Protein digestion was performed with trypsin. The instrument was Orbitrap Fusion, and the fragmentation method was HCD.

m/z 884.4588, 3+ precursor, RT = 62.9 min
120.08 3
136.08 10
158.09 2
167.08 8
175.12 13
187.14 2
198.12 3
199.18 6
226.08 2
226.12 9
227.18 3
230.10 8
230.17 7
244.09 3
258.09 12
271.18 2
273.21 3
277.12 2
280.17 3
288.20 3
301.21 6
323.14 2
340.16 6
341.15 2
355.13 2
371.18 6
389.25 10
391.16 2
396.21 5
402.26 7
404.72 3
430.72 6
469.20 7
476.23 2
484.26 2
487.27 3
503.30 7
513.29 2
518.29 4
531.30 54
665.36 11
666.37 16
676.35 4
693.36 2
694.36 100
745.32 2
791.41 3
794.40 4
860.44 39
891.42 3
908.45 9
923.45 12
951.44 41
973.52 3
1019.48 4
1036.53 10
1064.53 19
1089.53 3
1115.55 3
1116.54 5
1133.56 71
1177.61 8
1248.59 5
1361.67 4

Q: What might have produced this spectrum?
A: [TMT6plex]-ATEYPC[Carbamidomethyl]LLILDPQNEFETLR (confidence 0.99)

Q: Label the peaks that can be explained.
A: 175.12 (y1+), 288.20 (y2+), 389.25 (y3+), 518.29 (y4+), 665.36 (y5+), 794.40 (y6+), 908.45 (y7+), 1133.56 (y9+), 1248.59 (y10+), 1361.67 (y11+), 301.21 (b1+), 402.26 (b2+), 531.30 (b3+), 694.36 (b4+), 791.41 (b5+), 951.44 (b6+), 1064.53 (b7+), 1177.61 (b8+), 158.09 (y1-NH3+), 271.18 (y2-NH3+), 891.42 (y7-NH3+), 1019.48 (y8-NH3+), 1115.55 (y9-H2O+), 1116.54 (y9-NH3+), 513.29 (b3-H2O+), 676.35 (b4-H2O+), 273.21 (a1+), 503.30 (a3+), 666.37 (a4+), 923.45 (a6+), 1036.53 (a7+), 198.12 (int. PQ-CO), 199.18 (int. LL-CO), 226.08 (int. NE-H2O), 226.12 (int. PQ), 227.18 (int. LL), 230.10 (int. PC[Carbamidomethyl]-CO), 244.09 (int. NE), 258.09 (int. PC[Carbamidomethyl]), 277.12 (int. EF), 340.16 (int. PQN), 341.15 (int. DPQ), 371.18 (int. PC[Carbamidomethyl]L), 391.16 (int. NEF), 469.20 (int. PQNE), 484.26 (int. PC[Carbamidomethyl]LL), 745.32 (int. PQNEFE), 120.08 (immonium F), 136.08 (immonium Y), 230.17 (intact tag)